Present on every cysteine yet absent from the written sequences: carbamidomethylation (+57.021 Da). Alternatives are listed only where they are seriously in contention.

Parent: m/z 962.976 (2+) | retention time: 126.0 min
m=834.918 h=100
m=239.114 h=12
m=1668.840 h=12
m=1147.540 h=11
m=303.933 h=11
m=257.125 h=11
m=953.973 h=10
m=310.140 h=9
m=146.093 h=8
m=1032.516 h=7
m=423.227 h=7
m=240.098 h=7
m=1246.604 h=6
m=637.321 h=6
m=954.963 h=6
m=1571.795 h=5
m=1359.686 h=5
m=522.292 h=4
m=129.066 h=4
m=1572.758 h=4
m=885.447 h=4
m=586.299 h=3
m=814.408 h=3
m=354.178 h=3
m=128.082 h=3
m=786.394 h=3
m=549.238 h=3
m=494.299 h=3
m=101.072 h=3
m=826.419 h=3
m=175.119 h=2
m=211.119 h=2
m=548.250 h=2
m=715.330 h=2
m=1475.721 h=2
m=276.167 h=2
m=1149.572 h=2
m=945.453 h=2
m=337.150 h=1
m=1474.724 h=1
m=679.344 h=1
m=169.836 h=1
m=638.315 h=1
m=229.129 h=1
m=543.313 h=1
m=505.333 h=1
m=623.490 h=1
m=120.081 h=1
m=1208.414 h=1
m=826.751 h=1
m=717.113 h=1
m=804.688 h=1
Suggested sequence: QQPPDLVDFAVEYFTR 99%
Modifications: none | Chemical formula: C89H129N21O27 | Explained intensity: 82% | Cleavages seen: 13 of 15 | Source protein: cAMP-dependent protein kinase type II-alpha regulatory subunit (Prkar2a, P12367) | Residues: 23-38 | Observed mass: 1923.937 Da
Peak identities:
101.07 a1
120.08 immonium F
175.12 y1
229.13 a2
239.11 b2-H2O
240.10 b2-NH3
257.13 b2
276.17 y2
310.14 internal-PPD
337.15 b3-NH3
354.18 b3
423.23 internal-PPDL
522.29 internal-PPDLV
548.25 b5-H2O
549.24 b5-NH3
586.30 y4
637.32 internal-PPDLVD
679.34 b6
715.33 y5
786.39 y13(2+)
814.41 y6
826.42 y14-NH3(2+)
834.92 y14(2+)
885.45 y7
953.97 precursor-H2O(2+)
1032.52 y8
1147.54 y9
1246.60 y10
1359.69 y11
1474.72 y12
1475.72 y12 isotope
1571.80 y13
1668.84 y14

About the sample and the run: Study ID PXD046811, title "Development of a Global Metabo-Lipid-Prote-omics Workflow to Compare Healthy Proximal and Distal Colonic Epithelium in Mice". The sample was prepared from Mus musculus. The sample: genotype: wild type; health: healthy. Proteolysis: trypsin. Mass spectrometer Q Exactive HF-X, fragmentation HCD.